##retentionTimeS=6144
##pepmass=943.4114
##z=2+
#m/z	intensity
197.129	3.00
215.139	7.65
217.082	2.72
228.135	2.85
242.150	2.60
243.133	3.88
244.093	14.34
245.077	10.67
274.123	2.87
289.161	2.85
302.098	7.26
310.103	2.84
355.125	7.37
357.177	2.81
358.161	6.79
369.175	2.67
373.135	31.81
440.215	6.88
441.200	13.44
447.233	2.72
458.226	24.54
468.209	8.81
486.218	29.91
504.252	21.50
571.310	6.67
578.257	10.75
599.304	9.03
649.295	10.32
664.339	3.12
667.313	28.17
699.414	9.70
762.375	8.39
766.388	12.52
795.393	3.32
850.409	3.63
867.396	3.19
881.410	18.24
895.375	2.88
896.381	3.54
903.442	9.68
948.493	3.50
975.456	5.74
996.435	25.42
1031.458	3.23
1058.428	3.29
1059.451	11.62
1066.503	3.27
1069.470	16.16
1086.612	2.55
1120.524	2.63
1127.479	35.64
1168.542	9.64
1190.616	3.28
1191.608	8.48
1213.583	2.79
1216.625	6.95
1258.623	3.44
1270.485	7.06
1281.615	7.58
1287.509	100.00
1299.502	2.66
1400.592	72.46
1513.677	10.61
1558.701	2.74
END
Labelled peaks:
y2	289.161
y4	447.233
y5	504.252
y6	667.313
y7	766.388
y8	881.410
y9	996.435
y10	1127.479
y11	1287.509
y12	1400.592
y13	1513.677
b3	244.093
b4	373.135
b5	486.218
b6	599.304
y11-NH3	1270.485
b4-H2O	355.125
b5-H2O	468.209
a5	458.226
a6	571.310
int. Q(+0.98)I-CO	215.139
int. DQ(+0.98)-CO	217.082
int. Q(+0.98)I	243.133
int. DQ(+0.98)	245.077
int. IC(+57.02)	274.123
int. GDQ(+0.98)	302.098
int. DQ(+0.98)I	358.161
Ranking:
* AGDQ(+0.98)IIC(+57.02)MDDVYGGTNR (0.99)
PTMs: deamidation on Q4 and carbamidomethylation on C7
Chemical formula: C76H120N22O30S2
Matched intensity: 71%
Protein: Cystathionine gamma-lyase (CTH, P32929)
Species: Homo sapiens
Neutral mass: 1884.808 Da

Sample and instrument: The sample material stems from Homo sapiens. Sample details: run type: fraction series; material: cell lysate tryptic digest; method: 2D SCX-RP UHPLC-MS/MS, long gradients; fraction: SCX 10 mM salt step. The protease here was trypsin. Precursor fragmentation: HCD.